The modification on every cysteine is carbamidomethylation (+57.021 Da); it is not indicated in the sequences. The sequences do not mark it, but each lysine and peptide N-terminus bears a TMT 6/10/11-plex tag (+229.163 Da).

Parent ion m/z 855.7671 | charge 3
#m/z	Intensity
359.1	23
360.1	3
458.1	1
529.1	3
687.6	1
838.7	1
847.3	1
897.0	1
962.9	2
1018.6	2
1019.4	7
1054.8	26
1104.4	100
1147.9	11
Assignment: ELCGLSSVANLMQCMLAVSPR - tentative, 60%
Measured neutral mass: 2564.279 Da
Assigned peaks: y20^2 or b18^2 (1104.4) | b17^2 (1054.8) | y3 or b1 (359.1) | b19^2 (1147.9) | b16^2 (1019.4) | y5 (529.1)

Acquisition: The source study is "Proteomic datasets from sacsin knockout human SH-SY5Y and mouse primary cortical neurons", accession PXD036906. Sample species: Mus musculus. Digestion protease: trypsin. The fragments were produced by CID. Fragment m/z values are accurate only to about 0.5.